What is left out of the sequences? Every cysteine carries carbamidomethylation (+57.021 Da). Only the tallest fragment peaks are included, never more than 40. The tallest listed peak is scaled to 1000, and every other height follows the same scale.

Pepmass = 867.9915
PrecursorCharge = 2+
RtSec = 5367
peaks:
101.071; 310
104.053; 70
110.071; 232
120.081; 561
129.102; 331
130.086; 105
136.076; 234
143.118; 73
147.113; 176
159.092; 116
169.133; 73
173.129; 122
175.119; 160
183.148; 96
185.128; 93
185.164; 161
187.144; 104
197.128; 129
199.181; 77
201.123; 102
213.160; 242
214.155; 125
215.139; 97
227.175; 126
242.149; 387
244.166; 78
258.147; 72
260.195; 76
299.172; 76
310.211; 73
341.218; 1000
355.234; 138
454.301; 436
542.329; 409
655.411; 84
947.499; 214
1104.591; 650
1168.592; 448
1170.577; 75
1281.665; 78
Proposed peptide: VLQIIPESM[+15.9949]FTSLLK, 0.90
Mass error: +2.7 ppm
Bond coverage: 6 of 14
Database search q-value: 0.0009
Protein's organism: Homo sapiens
Measured neutral mass: 1733.968 Da
Order not fixed by the main ion series: V1-L2, P6-L13
Ions assigned: 101.071 = immonium Q; 104.053 = immonium M; 120.081 = immonium F; 129.102 = y1-18; 130.086 = y1-17; 147.113 = y1; 173.129 = internal SL-28; 185.164 = a2; 199.181 = internal II-28; 201.123 = internal SL; 213.160 = b2; 214.155 = internal LQ-28; 227.175 = internal II; 242.149 = internal LQ; 260.195 = y2; 341.218 = b3; 355.234 = internal LQI; 454.301 = b4; 1104.591 = y10-64; 1168.592 = y10; 1281.665 = y11

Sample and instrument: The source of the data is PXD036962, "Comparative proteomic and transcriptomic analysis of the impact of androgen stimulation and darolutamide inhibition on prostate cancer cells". The sample was taken from Homo sapiens. Sample details: strain: VCaP; material: prostate cancer cell line. Peptides were produced with trypsin as the protease. Mass spectrometer: Q Exactive Plus. Fragmentation method: HCD.